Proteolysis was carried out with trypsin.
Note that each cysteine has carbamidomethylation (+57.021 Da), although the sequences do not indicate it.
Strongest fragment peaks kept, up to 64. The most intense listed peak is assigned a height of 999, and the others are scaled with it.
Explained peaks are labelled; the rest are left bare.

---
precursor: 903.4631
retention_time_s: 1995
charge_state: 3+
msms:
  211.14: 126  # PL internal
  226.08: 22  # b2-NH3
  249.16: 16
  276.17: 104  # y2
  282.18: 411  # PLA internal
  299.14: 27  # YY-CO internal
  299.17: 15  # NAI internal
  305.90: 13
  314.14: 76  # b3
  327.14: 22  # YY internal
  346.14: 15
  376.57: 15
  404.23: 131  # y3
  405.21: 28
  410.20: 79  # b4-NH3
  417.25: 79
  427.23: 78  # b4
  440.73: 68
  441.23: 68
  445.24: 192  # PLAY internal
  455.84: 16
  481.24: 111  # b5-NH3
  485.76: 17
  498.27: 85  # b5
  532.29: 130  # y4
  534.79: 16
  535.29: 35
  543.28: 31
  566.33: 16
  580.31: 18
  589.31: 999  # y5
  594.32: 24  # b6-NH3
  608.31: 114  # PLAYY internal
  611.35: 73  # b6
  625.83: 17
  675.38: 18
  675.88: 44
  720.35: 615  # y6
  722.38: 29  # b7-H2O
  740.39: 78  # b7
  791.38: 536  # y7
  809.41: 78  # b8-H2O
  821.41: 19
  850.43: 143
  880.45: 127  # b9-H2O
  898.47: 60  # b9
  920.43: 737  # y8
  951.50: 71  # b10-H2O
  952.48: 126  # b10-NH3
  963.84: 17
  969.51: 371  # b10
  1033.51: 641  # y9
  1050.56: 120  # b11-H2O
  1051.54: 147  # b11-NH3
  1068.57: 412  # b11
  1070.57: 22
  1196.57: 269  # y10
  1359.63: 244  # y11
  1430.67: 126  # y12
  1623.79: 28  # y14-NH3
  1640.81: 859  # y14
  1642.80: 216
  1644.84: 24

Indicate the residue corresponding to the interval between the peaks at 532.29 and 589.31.
They sit 57.02 apart, and that matches glycine (G) (residue mass 57.02).

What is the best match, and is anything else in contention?
QNAIALESAAVPLAYYLEAMGQQTR
Match confidence: 99%

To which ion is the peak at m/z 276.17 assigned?
The ion at m/z 276.17 is y2, corresponding to the last 2 residues (TR), charge 1+.

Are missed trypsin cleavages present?
There are none.